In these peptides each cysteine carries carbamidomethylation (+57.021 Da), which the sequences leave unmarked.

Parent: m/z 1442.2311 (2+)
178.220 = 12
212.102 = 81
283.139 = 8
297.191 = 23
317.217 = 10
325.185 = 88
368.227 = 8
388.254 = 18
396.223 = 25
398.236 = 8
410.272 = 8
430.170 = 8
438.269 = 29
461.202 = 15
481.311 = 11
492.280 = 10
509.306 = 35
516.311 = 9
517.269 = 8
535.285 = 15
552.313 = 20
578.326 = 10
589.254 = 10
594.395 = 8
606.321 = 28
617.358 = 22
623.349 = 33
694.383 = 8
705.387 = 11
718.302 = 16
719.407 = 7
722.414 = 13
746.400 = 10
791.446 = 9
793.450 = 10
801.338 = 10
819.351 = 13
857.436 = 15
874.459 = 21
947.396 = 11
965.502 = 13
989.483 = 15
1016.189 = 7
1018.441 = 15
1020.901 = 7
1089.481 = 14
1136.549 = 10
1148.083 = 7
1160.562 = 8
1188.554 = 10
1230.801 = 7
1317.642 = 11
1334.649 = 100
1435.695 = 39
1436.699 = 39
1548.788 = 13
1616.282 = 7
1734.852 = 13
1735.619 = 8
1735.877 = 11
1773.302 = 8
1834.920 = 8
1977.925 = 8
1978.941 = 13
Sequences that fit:
1) IAPNILNAVNEWLTPTFDQETQAAVK: 0.85
Chemical formula: C130H203N33O41 | Monoisotopic mass: 2882.4814 Da | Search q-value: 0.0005 | Protein: Phosphoglucomutase/phosphomannomutase alpha/beta/alpha domain I (Fjoh_0112, A5FNR5) | Measured neutral mass: 2882.448 Da | Cleavage: one end was not made by the enzyme | Residues the ladder does not order: I1-N4, L6-V9, N10-E11, P15-T16, A24-K26
Interpreted peaks:
178.220 = 12 [?]
212.102 = 81 [?]
283.139 = 8 [internal APN]
297.191 = 23 [?]
317.217 = 10 [y3]
325.185 = 88 [internal PNI]
368.227 = 8 [a4]
388.254 = 18 [y4]
396.223 = 25 [b4]
398.236 = 8 [internal LNAV]
410.272 = 8 [?]
430.170 = 8 [internal NEW]
438.269 = 29 [internal PNIL]
461.202 = 15 [internal PTFD]
481.311 = 11 [a5]
492.280 = 10 [b5-NH3]
509.306 = 35 [b5]
516.311 = 9 [y5]
517.269 = 8 [?]
535.285 = 15 [?]
552.313 = 20 [internal PNILN]
578.326 = 10 [?]
589.254 = 10 [internal PTFDQ]
594.395 = 8 [?]
606.321 = 28 [?]
617.358 = 22 [y6]
623.349 = 33 [internal PNILNA]
694.383 = 8 [?]
705.387 = 11 [?]
718.302 = 16 [internal PTFDQE]
719.407 = 7 [b7-NH3]
722.414 = 13 [?]
746.400 = 10 [y7]
791.446 = 9 [?]
793.450 = 10 [?]
801.338 = 10 [?]
819.351 = 13 [?]
857.436 = 15 [y8-NH3]
874.459 = 21 [y8]
947.396 = 11 [?]
965.502 = 13 [?]
989.483 = 15 [y9]
1016.189 = 7 [?]
1018.441 = 15 [?]
1020.901 = 7 [?]
1089.481 = 14 [?]
1136.549 = 10 [y10]
1148.083 = 7 [?]
1160.562 = 8 [?]
1188.554 = 10 [?]
1230.801 = 7 [?]
1317.642 = 11 [?]
1334.649 = 100 [y12]
1435.695 = 39 [y13]
1436.699 = 39 [y13+i]
1548.788 = 13 [y14]
1616.282 = 7 [?]
1734.852 = 13 [y15]
1735.619 = 8 [?]
1735.877 = 11 [?]
1773.302 = 8 [?]
1834.920 = 8 [?]
1977.925 = 8 [y17]
1978.941 = 13 [y17+i]

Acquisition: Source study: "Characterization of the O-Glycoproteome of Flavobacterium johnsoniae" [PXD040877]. The sample was taken from Flavobacterium johnsoniae UW101. Conditions of this sample: strain: UW101; material: soluble fraction; extract: SDS-PAGE gel bands, trypsin digest. The digest was prepared with trypsin. Mass spectrometer used: Orbitrap Fusion Lumos.